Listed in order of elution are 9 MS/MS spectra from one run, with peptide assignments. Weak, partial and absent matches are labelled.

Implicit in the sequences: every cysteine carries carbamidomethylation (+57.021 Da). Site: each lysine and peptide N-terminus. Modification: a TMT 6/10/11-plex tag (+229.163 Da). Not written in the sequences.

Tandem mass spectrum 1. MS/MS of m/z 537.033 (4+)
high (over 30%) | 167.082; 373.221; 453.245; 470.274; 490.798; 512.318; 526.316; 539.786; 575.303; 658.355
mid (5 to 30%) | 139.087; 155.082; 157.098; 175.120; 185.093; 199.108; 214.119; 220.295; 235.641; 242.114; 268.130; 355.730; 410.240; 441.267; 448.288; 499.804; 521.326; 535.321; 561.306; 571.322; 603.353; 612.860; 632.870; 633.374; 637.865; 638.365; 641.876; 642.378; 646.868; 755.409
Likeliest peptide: AAS(+79.97)LRGGVGAPGSPSTPPTR - very high, 99%
Calculated monoisotopic mass: 2144.0942 Da; Protein: Protein phosphatase 1H (Ppm1h, Q3UYC0); Measured neutral mass: 2144.103 Da
Assignments: {"470.274": "y4", "526.316": "b10-H3PO4(2+)", "167.082": "internal SP-H2O", "658.355": "y6", "373.221": "y3", "575.303": "b10(2+)", "453.245": "y4-NH3", "490.798": "b9-H3PO4(2+)", "539.786": "b9(2+)", "755.409": "y7", "603.353": "b12-H3PO4(2+)", "155.082": "internal PG", "175.120": "y1", "157.098": "internal GV", "441.267": "b3-H3PO4", "571.322": "y5", "214.119": "internal GGV", "355.730": "b5-H3PO4(2+)", "242.114": "internal PGS", "185.093": "internal SP", "235.641": "y4(2+)", "646.868": "b13-H3PO4(2+)", "199.108": "internal TP"}

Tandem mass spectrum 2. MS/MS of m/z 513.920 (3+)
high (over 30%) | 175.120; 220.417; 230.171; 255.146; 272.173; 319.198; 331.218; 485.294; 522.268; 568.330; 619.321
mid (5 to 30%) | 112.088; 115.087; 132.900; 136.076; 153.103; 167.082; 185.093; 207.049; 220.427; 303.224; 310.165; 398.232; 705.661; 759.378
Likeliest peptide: TPGT(+79.97)PGTPSYPR - moderate, 65%; else TPGTPGT(+79.97)PSYPR - very low, 35%
Protein: Microtubule-associated protein 2 (Map2, P20357); Measured neutral mass: 1538.738 Da
Assignments (best match): {"331.218": "b1", "619.321": "y5", "568.330": "b4-H3PO4", "485.294": "b3", "255.146": "y2-NH3", "230.171": "cleaved tag", "522.268": "y4", "272.173": "y2", "175.120": "y1", "759.378": "y7-H2O", "303.224": "a1", "185.093": "internal PS", "167.082": "internal PS-H2O", "112.088": "imm(R-NH3)", "310.165": "y5(2+)", "136.076": "imm(Y)"}

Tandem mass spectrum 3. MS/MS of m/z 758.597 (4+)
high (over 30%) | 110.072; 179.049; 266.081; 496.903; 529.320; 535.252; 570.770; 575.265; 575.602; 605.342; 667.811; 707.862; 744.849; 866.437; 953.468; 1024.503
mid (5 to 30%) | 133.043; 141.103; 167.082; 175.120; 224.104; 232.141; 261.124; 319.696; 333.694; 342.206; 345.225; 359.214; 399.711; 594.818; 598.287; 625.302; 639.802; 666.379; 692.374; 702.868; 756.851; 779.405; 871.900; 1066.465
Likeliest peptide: ELGHCGGEAHGPGPSS(+79.97)PAASSSSPYLGR - moderate, 80%; else ELGHCGGEAHGPGPS(+79.97)SPAASSSSPYLGR - very low, 20%
Protein: Serine/threonine-protein kinase LMTK2 (Lmtk2, Q3TYD6); Measured neutral mass: 3030.359 Da
Assignments (best match): {"110.072": "imm(H)", "953.468": "y9", "529.320": "b3", "605.342": "y5", "1024.503": "y10", "667.811": "b11(2+)", "744.849": "b13(2+)", "535.252": "b8(2+)", "570.770": "b9(2+)", "496.903": "b13(3+)", "866.437": "y8", "333.694": "b4(2+)", "133.043": "imm(C(cam))", "779.405": "y7", "359.214": "b1", "175.120": "y1", "692.374": "y6", "1066.465": "y22-NH3(2+)", "666.379": "b4", "261.124": "internal PY", "345.225": "y3", "232.141": "y2"}

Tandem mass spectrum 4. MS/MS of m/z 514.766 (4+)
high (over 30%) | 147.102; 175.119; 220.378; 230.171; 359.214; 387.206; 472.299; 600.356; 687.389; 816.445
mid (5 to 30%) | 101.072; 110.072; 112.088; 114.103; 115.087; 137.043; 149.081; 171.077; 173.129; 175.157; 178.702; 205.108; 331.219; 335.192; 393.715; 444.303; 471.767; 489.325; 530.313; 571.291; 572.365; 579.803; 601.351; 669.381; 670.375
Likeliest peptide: EIQSITDES(+79.97)RGSIRR - low, 45%; else EIQSITDESRGS(+79.97)IRR - low, 45%; else EIQSIT(+79.97)DESRGSIRR - very low, 5%
Protein: Solute carrier family 12 member 5 (Slc12a5, Q91V14); Measured neutral mass: 2055.035 Da
Assignments (best match): {"359.214": "b1", "472.299": "b2", "175.119": "y1", "230.171": "cleaved tag", "600.356": "b3", "687.389": "b4", "444.303": "y3", "101.072": "imm(Q)", "579.803": "y10-H3PO4(2+)", "471.767": "y8-H3PO4(2+)", "572.365": "a3", "669.381": "b4-H2O", "112.088": "imm(R-NH3)", "331.219": "y2"}

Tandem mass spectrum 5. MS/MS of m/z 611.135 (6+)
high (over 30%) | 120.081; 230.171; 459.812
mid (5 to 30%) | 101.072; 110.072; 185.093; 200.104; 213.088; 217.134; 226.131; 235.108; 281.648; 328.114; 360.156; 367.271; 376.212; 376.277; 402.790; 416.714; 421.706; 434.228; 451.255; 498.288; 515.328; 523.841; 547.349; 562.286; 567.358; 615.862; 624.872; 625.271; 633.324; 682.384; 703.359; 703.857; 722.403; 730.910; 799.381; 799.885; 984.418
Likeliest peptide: M(+15.99)GQAGS(+79.97)TISNSHAQPFDFPDDSQNAKK - low, 50%; else M(+15.99)GQAGST(+79.97)ISNSHAQPFDFPDDSQNAKK - very low, 20%; else M(+15.99)GQAGSTISNS(+79.97)HAQPFDFPDDSQNAKK - very low, 15%; else M(+15.99)GQAGSTIS(+79.97)NSHAQPFDFPDDSQNAKK - very low, 15%
Protein: Gap junction alpha-1 protein (Gja1, P23242); Measured neutral mass: 3660.766 Da
Assignments (best match): {"120.081": "imm(F)", "230.171": "cleaved tag", "459.812": "y4(2+)", "110.072": "imm(H)", "360.156": "internal PFD", "682.384": "y8(2+)", "730.910": "y9(2+)", "567.358": "y6(2+)", "328.114": "internal PDD", "402.790": "y3(2+)", "562.286": "b3", "624.872": "y7(2+)", "213.088": "internal PD", "376.277": "y1", "101.072": "imm(Q)", "185.093": "internal PD-CO", "498.288": "b3-CH4SO", "515.328": "y5-NH3(2+)", "799.885": "b14-H3PO4(2+)+i", "523.841": "y5(2+)", "434.228": "b2", "367.271": "y2(2+)", "200.104": "internal QA", "799.381": "b14-H3PO4(2+)", "633.324": "b4", "615.862": "y7-H2O(2+)", "722.403": "y9-NH3(2+)"}

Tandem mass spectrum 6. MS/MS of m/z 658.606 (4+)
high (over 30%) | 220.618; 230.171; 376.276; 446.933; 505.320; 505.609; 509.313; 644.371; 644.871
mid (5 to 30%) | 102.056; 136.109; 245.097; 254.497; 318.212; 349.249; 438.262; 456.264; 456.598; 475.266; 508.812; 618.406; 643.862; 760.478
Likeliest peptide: GSLGKDTTS(+79.97)PM(+15.99)ELAALEK - moderate, 70%; else GSLGKDTT(+79.97)SPM(+15.99)ELAALEK - very low, 10%; else GSLGKDT(+79.97)TSPM(+15.99)ELAALEK - very low, 10%
Protein: Phosphofurin acidic cluster sorting protein 1 (Pacs1, Q8K212); Measured neutral mass: 2630.395 Da
Assignments (best match): {"505.320": "y2", "644.871": "b9-H3PO4(2+)+i", "644.371": "b9-H3PO4(2+)", "376.276": "y1", "509.313": "b6(2+)+i", "230.171": "cleaved tag", "508.812": "b6(2+)", "618.406": "y3", "760.478": "y5", "102.056": "imm(E)"}

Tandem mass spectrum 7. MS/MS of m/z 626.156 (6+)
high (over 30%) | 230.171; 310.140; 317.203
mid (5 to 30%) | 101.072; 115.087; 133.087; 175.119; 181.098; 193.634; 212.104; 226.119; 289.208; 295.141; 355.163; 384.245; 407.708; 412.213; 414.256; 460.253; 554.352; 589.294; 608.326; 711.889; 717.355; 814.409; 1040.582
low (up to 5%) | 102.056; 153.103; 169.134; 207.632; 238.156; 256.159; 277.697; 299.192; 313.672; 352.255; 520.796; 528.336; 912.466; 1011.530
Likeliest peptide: SPPDQSAVPNT(+79.97)PPSTPVKLEEDLPQEPTSR - low, 40%; else SPPDQSAVPNTPPST(+79.97)PVKLEEDLPQEPTSR - very low, 35%; else SPPDQSAVPNTPPS(+79.97)TPVKLEEDLPQEPTSR - very low, 10%
Protein: Alpha-adducin (Add1, Q9QYC0); Measured neutral mass: 3750.892 Da
Assignments (best match): {"317.203": "b1", "310.140": "internal PPD", "230.171": "cleaved tag", "460.253": "y4", "289.208": "a1", "814.409": "y7", "226.119": "internal PQ", "589.294": "y5", "608.326": "b4-H2O", "717.355": "y6", "175.119": "y1", "212.104": "internal PN", "101.072": "imm(Q)", "407.708": "y7(2+)", "414.256": "b2", "355.163": "internal PQE", "912.466": "b7", "102.056": "imm(E)", "1011.530": "b8"}

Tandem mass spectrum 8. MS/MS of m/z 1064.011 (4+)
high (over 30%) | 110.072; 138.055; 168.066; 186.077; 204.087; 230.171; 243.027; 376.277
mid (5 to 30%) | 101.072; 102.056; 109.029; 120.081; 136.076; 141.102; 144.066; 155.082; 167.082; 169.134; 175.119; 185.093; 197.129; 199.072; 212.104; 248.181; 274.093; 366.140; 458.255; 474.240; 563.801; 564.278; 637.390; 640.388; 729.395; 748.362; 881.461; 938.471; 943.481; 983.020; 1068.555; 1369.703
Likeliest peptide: LHS(+79.97)SNPNLCADIEFQTPPSHLTDPLESSTDYTK - very low, 25%; else LHSS(+79.97)NPNLCADIEFQTPPSHLTDPLESSTDYTK - very low, 20%; else LHSSNPNLCADIEFQT(+79.97)PPSHLTDPLESSTDYTK - very low, 10%; else something unlisted - low, 45%
Measured neutral mass: 4252.015 Da
Assignments (best match): {"230.171": "cleaved tag", "110.072": "imm(H)", "376.277": "y1", "120.081": "imm(F)", "136.076": "imm(Y)", "640.388": "y3", "1369.703": "y10", "943.481": "y6", "102.056": "imm(E)", "101.072": "imm(Q)"}

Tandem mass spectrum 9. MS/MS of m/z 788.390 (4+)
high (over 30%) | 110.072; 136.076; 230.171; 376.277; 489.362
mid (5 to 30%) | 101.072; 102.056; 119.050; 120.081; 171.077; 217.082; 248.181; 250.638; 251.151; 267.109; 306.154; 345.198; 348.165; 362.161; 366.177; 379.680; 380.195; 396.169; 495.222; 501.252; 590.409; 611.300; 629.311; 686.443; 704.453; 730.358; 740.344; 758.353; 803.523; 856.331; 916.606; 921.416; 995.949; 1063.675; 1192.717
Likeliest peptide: DSS(+79.97)QEYTDSTGIDLHEFLVNTLK - low, 60%; else DS(+79.97)SQEYTDSTGIDLHEFLVNTLK - low, 40%
Measured neutral mass: 3149.531 Da
Assignments (best match): {"136.076": "imm(Y)", "376.277": "y1", "110.072": "imm(H)", "489.362": "y2", "230.171": "cleaved tag", "758.353": "b5-H3PO4", "856.331": "b5", "704.453": "y4", "629.311": "b4-H3PO4", "590.409": "y3", "102.056": "imm(E)", "345.198": "b1", "501.252": "b3-H3PO4", "267.109": "internal HE", "803.523": "y5", "120.081": "imm(F)", "916.606": "y6", "921.416": "b6-H3PO4", "251.151": "internal LH", "1063.675": "y7", "217.082": "internal TD", "686.443": "y4-H2O", "101.072": "imm(Q)", "1192.717": "y8", "366.177": "internal DLH", "380.195": "internal LHE", "495.222": "internal DLHE"}

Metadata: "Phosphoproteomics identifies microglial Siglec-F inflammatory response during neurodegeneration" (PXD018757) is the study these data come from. Taxon: Mus musculus. The sample: method: TMT labelled, phosphopeptide enrichment, LC-MS/MS. The digesting enzyme was trypsin. Tandem mass spectra were obtained by HCD.